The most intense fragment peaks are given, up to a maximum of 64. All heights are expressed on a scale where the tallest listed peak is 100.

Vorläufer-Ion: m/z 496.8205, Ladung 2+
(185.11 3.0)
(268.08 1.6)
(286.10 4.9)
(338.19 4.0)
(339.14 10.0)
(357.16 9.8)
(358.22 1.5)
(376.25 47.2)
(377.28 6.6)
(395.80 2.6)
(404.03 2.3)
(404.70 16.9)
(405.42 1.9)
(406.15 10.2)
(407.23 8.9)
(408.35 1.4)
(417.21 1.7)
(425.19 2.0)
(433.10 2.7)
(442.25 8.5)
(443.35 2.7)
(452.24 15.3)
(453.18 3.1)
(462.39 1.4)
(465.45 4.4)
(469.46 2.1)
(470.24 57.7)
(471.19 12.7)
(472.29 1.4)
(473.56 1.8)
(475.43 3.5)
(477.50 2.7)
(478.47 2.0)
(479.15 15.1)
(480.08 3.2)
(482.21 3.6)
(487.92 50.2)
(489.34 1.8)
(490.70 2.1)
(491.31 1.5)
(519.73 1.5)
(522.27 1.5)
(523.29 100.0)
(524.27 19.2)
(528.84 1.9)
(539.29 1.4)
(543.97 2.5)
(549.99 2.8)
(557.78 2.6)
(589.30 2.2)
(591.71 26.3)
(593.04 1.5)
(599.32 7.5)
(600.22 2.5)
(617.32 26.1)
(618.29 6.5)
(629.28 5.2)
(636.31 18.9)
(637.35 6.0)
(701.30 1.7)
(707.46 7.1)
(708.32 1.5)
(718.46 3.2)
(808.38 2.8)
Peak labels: y1 +K[+229.1629] at 376.25 | y2 +F at 523.29 | y3 +L at 636.31 | y4 +A at 707.46 | y5 +T at 808.38 | y5 2+ at 404.70 | b2 +AL at 185.11 | b3 +T at 286.10 | b4 +A at 357.16 | b5 +L at 470.24 | b6 +F at 617.32 | b4-H2O at 339.14 | b5-H2O at 452.24 | b6-H2O at 599.32 | a5 at 442.25 | a6 at 589.30 | prec-H2O 2+ at 487.92 | y1 isotope at 377.28 | b5-H2O isotope at 453.18 | b5 isotope at 471.19 | y2 isotope at 524.27 | b6-H2O isotope at 600.22 | y3 isotope at 637.35 | y4 isotope at 708.32
First choice: ALTALFK[+229.1629] [0.98]
Mods: a TMT 6/10/11-plex tag on K7; Elemental formula: C45[13C]4H82N9[15N]O11; Explained intensity: 75%; Protein: Ataxin-10 (ATXN10, Q9UBB4); Residues: 28-34; Protein's organism: Homo sapiens; Precursor neutral mass: 991.626 Da; Order not shown by the fragments: A1-L2

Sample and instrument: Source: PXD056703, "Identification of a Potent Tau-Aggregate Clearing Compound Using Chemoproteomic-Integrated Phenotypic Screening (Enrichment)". Sampled organism(s): Homo sapiens. The sample: strain: SH-SY5Y; material: cell lysate; extract: streptavidin enrichment of probe-labelled proteins. For digestion, trypsin was used. Recorded with CID fragmentation (instrument: Orbitrap Fusion Lumos). The fragment scans are low resolution (about ±0.5 m/z).